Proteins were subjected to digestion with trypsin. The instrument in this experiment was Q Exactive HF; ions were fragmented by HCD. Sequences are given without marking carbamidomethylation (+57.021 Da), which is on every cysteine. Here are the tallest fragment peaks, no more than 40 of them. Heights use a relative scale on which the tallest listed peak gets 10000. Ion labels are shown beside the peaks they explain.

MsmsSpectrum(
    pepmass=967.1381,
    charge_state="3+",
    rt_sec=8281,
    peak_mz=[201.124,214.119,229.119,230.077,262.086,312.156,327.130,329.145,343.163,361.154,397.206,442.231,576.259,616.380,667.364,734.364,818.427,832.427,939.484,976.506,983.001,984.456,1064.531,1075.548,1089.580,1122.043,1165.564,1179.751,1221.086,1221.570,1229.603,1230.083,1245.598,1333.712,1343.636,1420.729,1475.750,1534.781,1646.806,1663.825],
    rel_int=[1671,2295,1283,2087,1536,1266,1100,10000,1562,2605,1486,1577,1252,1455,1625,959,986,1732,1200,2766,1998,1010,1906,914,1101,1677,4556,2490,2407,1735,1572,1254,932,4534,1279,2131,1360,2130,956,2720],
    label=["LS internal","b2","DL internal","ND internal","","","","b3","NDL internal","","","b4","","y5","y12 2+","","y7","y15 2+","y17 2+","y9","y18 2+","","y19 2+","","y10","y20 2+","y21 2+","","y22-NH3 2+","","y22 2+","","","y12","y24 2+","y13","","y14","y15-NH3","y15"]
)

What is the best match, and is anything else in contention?
VNDLQSDYSTIENSPFLSASDREALK
Confidence: 0.99
Close rivals: n/a

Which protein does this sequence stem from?
ASC-1 (trip-4, G5EDK1, Caenorhabditis elegans), residues 137 to 162.

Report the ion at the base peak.
What appears at m/z 329.145 is b3, namely the first 3 residues (VND), charge 1+.